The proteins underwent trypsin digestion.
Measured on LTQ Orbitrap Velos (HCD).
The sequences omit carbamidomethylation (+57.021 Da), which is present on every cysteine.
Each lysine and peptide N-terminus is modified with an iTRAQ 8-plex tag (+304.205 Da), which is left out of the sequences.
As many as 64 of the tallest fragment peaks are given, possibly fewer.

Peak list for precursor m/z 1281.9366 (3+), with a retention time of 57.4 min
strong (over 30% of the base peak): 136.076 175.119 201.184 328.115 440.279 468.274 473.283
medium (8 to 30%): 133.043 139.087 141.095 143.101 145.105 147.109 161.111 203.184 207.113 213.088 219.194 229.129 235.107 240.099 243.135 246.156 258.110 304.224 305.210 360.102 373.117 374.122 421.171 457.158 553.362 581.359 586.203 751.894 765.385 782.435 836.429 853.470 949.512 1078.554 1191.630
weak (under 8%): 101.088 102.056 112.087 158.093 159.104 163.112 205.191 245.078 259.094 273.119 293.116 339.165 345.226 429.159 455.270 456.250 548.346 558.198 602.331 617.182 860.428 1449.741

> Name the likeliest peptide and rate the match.
YLSNAYAREEFASTCPDDEEIELAYEQVAR
P(correct): 0.99

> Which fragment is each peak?
102.056 = imm E, 112.087 = imm R-NH3, 133.043 = imm C(cam), 136.076 = imm Y, 158.093 = y(1)-NH3, 175.119 = y(1), 207.113 = int. AY-CO, 213.088 = int. PD, 229.129 = y(2)-NH3, 235.107 = int. AY, 240.099 = int. EQ-H2O, 243.135 = int. EI, 245.078 = int. DE, 246.156 = y(2), 258.110 = int. EQ, 259.094 = int. EE, 273.119 = int. SNA, 293.116 = int. YE, 305.210 = cleaved tag, 328.115 = int. PDD, 345.226 = y(3), 360.102 = int. DDE, 373.117 = int. CPD, 374.122 = int. DEE, 421.171 = int. YEQ, 440.279 = a(1), 455.270 = y(4)-H2O, 456.250 = y(4)-NH3, 457.158 = int. PDDE, 468.274 = b(1), 473.283 = y(4), 553.362 = a(2), 581.359 = b(2), 586.203 = int. PDDEE, 602.331 = y(5), 765.385 = y(6), 782.435 = b(4), 836.429 = y(7), 853.470 = b(5), 860.428 = b(12)++, 949.512 = y(8), 1078.554 = y(9), 1191.630 = y(10), 1449.741 = y(12)

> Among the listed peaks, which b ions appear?
b1, b2, b4, b5 and b12.

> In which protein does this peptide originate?
Chloride intracellular channel protein 1 (Clic1, Q6MG61, Rattus norvegicus), residues 209 to 238.

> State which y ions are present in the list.
y1, y2, y3, y4, y5, y6, y7, y8, y9, y10 and y12.

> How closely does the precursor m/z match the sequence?
m/z calculated: 1281.9369. Resulting error: -0.2 ppm.